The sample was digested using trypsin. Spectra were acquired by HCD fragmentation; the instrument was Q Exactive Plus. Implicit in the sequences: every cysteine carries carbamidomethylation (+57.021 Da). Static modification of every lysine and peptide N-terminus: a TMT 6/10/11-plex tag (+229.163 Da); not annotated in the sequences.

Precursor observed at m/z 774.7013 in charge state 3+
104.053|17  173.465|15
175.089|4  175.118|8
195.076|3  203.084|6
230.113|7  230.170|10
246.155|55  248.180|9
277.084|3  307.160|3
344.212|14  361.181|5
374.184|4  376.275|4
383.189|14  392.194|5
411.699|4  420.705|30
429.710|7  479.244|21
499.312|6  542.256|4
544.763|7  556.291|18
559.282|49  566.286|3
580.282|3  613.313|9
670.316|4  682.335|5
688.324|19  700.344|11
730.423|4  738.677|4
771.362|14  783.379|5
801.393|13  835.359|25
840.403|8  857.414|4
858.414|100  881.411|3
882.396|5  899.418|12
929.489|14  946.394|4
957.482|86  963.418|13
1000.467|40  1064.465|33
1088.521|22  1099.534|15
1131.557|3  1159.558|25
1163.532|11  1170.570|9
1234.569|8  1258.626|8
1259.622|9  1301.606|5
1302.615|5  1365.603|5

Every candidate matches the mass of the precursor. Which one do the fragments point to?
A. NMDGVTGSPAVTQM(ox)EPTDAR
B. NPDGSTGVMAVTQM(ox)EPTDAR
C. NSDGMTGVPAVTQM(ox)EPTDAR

Answer: B
b and y ions matched: 14 for A, 21 for B and 14 for C.

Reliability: 99%
Assignments: 104.05 [imm(M)], 175.09 [int(MA-CO)], 175.12 [y1], 203.08 [int(MA)], 230.11 [int(TQ)], 230.17 [tag ion], 246.16 [y2], 277.08 [int(M(ox)E)], 344.21 [b1], 361.18 [y3], 542.26 [y5-NH3], 556.29 [b3], 559.28 [y5], 613.31 [b4], 670.32 [y6-H2O], 682.34 [b5-H2O], 688.32 [y6], 700.34 [b5], 771.36 [y7-CH4SO], 783.38 [b6-H2O], 801.39 [b6], 835.36 [y7], 840.40 [b7-H2O], 858.41 [b7], 899.42 [y8-CH4SO], 929.49 [a8], 946.39 [y8-NH3], 957.48 [b8], 963.42 [y8], 1000.47 [y9-CH4SO], 1064.47 [y9], 1088.52 [b9], 1099.53 [y10-CH4SO], 1131.56 [a10], 1159.56 [b10], 1163.53 [y10], 1170.57 [y11-CH4SO], 1234.57 [y11], 1258.63 [b11], 1259.62 [b11 iso1], 1301.61 [y12-CH4SO], 1302.62 [y12-CH4SO iso1], 1365.60 [y12]